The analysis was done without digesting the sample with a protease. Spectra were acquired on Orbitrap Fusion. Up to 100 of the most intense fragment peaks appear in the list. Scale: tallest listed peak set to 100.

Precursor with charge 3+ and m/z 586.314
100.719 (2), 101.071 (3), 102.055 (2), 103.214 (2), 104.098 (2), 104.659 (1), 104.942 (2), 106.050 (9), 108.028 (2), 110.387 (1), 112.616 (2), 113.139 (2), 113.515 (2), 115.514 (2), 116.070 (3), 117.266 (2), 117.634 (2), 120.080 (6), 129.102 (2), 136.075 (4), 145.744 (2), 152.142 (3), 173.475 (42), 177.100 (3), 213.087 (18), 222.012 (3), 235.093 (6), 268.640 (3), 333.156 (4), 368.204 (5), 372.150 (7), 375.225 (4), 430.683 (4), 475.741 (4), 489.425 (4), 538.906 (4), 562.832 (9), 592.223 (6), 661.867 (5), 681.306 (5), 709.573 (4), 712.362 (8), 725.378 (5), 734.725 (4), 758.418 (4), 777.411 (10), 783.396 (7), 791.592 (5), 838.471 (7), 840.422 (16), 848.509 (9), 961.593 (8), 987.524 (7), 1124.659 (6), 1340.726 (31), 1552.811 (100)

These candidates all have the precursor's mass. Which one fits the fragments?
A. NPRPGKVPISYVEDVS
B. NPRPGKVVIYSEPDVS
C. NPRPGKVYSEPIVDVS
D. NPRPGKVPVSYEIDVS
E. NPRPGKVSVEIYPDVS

It is B, NPRPGKVVIYSEPDVS.

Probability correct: 0.99
Fragment ions: [(102.055, "Imm-E"), (106.050, "y1"), (136.075, "Imm-Y"), (213.087, "int(PD)"), (368.204, "b3"), (375.225, "b7^2"), (562.832, "b10^2"), (661.867, "b12-H2O^2"), (848.509, "b8"), (961.593, "b9"), (1124.659, "b10"), (1340.726, "b12"), (1552.811, "b14")]